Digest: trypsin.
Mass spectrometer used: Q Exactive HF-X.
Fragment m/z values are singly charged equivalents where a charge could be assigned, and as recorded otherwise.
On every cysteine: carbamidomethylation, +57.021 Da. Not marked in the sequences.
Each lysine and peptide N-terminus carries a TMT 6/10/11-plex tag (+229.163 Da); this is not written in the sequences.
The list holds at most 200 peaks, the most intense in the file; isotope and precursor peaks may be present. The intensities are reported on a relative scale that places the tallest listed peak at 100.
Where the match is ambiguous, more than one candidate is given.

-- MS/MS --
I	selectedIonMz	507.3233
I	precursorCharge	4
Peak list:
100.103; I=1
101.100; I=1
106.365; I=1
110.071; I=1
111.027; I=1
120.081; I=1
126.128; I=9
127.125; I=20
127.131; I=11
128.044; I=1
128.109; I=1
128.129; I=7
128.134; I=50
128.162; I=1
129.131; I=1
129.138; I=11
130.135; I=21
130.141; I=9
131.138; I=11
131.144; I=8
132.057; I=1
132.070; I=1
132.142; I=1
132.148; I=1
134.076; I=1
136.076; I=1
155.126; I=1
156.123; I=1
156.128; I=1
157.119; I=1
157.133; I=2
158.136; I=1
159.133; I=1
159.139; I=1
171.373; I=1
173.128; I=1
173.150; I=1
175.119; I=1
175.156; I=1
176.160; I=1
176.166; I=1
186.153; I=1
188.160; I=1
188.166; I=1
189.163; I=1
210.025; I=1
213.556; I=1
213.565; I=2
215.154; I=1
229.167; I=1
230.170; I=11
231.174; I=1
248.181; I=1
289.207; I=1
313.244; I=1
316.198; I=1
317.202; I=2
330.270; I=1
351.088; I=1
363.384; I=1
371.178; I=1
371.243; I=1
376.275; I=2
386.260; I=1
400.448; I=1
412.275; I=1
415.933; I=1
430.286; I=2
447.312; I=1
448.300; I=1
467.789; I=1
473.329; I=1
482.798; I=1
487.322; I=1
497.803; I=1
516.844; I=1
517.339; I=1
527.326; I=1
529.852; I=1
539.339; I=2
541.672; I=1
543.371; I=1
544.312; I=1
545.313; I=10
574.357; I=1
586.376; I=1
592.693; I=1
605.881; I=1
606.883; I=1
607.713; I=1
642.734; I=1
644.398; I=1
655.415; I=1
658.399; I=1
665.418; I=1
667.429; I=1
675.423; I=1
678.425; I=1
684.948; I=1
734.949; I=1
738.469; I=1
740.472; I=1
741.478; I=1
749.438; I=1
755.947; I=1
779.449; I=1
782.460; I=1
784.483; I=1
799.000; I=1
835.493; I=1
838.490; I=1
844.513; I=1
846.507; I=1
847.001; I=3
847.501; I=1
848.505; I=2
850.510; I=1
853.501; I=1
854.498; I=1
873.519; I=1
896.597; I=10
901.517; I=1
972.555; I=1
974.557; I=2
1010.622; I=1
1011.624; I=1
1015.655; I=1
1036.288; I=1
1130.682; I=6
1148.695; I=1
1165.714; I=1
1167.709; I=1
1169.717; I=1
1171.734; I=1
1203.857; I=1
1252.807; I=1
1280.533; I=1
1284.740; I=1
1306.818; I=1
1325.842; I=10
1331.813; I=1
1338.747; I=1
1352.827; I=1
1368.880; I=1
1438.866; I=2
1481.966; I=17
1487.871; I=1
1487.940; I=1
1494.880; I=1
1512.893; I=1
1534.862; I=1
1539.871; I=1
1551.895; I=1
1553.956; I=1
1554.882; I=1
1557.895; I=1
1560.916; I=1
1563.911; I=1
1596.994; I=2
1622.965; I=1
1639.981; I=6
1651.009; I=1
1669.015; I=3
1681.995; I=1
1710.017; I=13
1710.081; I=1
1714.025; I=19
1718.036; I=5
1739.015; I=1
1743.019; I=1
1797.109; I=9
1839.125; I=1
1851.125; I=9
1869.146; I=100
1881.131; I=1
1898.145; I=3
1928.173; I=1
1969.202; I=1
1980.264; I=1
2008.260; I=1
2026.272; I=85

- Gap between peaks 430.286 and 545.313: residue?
  Peak-to-peak difference 115.027; matches aspartate (D), residue mass 115.027.

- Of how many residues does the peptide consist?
  9 residues in total.

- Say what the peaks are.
  2026.272  p
128.134  reporter ion
130.135  reporter ion
127.125  reporter ion
1481.966  y6
230.170  tag ion
129.138  reporter ion
127.131  reporter ion
131.138  reporter ion
896.597  y3
545.313  b3
130.141  reporter ion
126.128  reporter ion
131.144  reporter ion
128.129  reporter ion
1130.682  b6
376.275  y1
317.202  b1
430.286  b2
539.339  y2
1596.994  y7
1710.081  y8
129.131  reporter ion
1015.655  b5
1487.940  b7
289.207  a1
658.399  b4
231.174  tag ion M+1
1651.009  b8
1368.880  y5
497.803  y4-NH3 2+
799.000  y7 2+
684.948  y5 2+
412.275  b2-H2O
136.076  Imm-Y

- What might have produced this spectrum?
  SIDLKDKYK 0.99

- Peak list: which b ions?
  b1, b2, b3, b4, b5, b6, b7 and b8.